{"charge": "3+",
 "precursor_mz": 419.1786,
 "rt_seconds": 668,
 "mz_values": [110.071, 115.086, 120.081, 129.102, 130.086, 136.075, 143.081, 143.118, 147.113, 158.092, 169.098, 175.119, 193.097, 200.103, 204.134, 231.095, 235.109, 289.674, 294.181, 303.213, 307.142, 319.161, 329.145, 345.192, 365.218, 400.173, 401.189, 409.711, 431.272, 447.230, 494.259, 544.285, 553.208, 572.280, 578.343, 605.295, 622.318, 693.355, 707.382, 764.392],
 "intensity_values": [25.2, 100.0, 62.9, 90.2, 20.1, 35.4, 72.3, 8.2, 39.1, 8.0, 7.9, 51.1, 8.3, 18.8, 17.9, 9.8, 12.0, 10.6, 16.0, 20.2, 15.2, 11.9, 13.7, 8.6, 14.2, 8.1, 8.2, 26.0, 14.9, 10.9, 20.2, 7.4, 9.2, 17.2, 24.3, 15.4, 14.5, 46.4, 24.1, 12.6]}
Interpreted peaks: y1 at 147.11; y2 at 307.14; y4 at 553.21; b6 at 572.28; y1-H2O at 129.10; y1-NH3 at 130.09; a6 at 544.29
Likeliest peptide: ERTGAGMMDC[Carbamidomethyl]K - 0.90
PTMs: carbamidomethylation on C10; Molecular formula: C47H82N16O18S3; Share of listed intensity explained: 21%; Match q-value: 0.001; Stretches of unproven order: E1-G6, M8-D9

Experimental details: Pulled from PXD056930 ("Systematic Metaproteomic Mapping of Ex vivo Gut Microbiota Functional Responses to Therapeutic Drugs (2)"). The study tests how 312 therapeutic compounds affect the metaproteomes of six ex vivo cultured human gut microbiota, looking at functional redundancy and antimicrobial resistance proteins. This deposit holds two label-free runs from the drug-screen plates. The sample: organism: human gut metagenome; material: feces (ex vivo cultured gut microbiota). The sample was digested using trypsin. The fragmentation method was HCD, and the measurements were made on Orbitrap Exploris 480.